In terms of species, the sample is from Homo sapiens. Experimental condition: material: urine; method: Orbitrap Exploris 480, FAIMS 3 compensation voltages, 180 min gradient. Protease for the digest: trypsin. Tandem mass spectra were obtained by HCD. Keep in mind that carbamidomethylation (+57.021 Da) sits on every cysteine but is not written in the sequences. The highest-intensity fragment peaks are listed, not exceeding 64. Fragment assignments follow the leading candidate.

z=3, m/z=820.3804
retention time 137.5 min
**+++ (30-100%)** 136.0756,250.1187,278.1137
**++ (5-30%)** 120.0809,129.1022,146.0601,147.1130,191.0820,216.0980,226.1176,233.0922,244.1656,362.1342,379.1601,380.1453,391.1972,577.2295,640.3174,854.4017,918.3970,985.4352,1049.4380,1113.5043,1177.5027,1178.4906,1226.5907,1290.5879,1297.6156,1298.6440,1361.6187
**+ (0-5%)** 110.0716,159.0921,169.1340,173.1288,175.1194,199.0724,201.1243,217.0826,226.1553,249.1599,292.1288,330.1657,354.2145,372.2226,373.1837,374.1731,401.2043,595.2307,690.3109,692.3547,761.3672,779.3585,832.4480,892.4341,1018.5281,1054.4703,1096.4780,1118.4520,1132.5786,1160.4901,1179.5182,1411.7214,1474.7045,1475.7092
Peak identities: 250.1187 a2 | 136.0756 immonium Y | 278.1137 b2 | 244.1656 y2 | 391.1972 b3 | 216.0980 internal SQ | 1361.6187 y11 | 1177.5027 y9 | 1297.6156 y11-CH4SO | 1049.4380 y8 | 1113.5043 y9-CH4SO | 985.4352 b8 | 129.1022 y1-H2O | 1226.5907 y10-CH4SO | 1290.5879 y10 | 640.3174 y5 | 362.1342 internal YSE-H2O | 379.1601 internal SQY | 226.1176 internal QP | 380.1453 internal YSE | 918.3970 y7 | 854.4017 y7-CH4SO | 147.1130 y1 | 330.1657 internal SEI | 199.0724 internal SE-H2O | 401.2043 internal SEIA | 110.0716 immonium H | 217.0826 internal SE | 374.1731 b3-NH3 | 226.1553 y2-H2O | 201.1243 internal IS | 690.3109 y17+++ | 1475.7092 y12 13C | 1474.7045 y12 | 372.2226 y3 | 373.1837 b3-H2O | 292.1288 internal QY | 173.1288 internal IS-CO | 354.2145 y3-H2O
Putative peptide: NYISQYSEIAIQMMM[+15.9949]HMQPK (prob. 55%); else NYISQYSEIAIQMM[+15.9949]MHMQPK (prob. 40%)
These differ only in where the modification sits.
From protein: Prosaposin (PSAP, P07602); Protein positions: 243-262; Organism: Homo sapiens; Precursor neutral mass: 2458.119 Da